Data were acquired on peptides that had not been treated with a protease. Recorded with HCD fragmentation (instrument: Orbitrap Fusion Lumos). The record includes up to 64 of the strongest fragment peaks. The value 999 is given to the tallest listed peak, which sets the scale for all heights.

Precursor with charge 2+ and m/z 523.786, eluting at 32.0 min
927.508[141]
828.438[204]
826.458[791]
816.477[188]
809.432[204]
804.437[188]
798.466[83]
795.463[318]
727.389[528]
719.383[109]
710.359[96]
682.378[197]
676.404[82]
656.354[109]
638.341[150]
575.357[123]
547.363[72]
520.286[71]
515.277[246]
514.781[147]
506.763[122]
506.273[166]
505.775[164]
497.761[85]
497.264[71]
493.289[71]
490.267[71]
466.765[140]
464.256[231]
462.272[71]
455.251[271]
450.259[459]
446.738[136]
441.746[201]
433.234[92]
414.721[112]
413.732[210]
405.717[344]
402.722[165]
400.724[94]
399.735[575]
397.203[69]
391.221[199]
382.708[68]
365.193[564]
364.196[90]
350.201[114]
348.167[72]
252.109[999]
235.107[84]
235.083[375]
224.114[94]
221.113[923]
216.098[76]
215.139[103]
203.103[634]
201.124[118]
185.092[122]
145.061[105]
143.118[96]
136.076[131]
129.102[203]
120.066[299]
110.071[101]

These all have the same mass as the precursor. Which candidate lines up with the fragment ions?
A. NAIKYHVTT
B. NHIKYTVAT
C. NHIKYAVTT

C, NHIKYAVTT.

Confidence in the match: 99%
Assignments:
mz,ion
110.071,immonium H
120.066,y1
136.076,immonium Y
201.124,VT internal
203.103,y2-H2O
221.113,y2
224.114,a2
235.083,b2-NH3
235.107,YA internal
252.109,b2
348.167,b3-NH3
364.196,b6++
365.193,b3
391.221,y4
413.732,b7++
455.251,b8-H2O++
462.272,KYAV internal
464.256,b8++
466.765,y8++
493.289,b4
514.781,parent-H2O++
515.277,parent-NH3++
638.341,b5-H2O
656.354,b5
682.378,y6
710.359,b6-NH3
727.389,b6
795.463,y7
798.466,a7
809.432,b7-NH3
826.458,b7
927.508,b8